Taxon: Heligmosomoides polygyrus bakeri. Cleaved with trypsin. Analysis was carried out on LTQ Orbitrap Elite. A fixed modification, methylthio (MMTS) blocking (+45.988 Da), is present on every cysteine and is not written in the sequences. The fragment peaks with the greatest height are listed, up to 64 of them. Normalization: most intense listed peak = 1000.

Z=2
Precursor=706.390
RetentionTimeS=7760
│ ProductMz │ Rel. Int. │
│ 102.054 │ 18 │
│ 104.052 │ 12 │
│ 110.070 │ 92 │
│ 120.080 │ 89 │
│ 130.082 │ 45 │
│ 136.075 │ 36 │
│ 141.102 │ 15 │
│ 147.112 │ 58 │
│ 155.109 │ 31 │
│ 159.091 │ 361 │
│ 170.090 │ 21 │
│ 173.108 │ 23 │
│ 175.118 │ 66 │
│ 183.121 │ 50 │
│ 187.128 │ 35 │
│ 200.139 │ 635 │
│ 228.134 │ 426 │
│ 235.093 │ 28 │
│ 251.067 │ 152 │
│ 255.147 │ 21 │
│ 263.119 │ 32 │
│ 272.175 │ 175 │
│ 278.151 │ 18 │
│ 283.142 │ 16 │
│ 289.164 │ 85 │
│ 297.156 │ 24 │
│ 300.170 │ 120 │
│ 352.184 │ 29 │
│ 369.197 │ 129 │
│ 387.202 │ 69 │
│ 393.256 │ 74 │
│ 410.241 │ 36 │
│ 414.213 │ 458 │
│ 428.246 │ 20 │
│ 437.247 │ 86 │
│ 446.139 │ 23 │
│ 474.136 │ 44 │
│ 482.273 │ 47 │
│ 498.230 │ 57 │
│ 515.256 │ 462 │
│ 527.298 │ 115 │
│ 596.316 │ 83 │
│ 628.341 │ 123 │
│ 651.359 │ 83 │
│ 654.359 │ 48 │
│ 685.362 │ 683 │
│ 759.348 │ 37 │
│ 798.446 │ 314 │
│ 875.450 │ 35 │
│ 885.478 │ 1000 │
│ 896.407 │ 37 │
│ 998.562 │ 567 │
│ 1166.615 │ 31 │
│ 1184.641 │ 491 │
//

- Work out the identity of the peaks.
  175.118: y(1)+ +R | 289.164: y(2)+ +N | 515.256: y(4)+ +PE | 628.341: y(5)+ +L | 685.362: y(6)+ +G | 798.446: y(7)+ +L | 885.478: y(8)+ +S | 998.562: y(9)+ +L | 1184.641: y(10)+ +W | 228.134: b(2)+ +NI | 414.213: b(3)+ +W | 527.298: b(4)+ +L | 498.230: y(4)-NH3+ | 596.316: b(5)-H2O+ | 200.139: a(2)+ | 272.175: internal IW-CO | 300.170: internal IW | 387.202: internal WLS | 102.054: immonium E | 159.091: immonium W

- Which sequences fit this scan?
  NIWLSLGLPENR
Confidence: 99%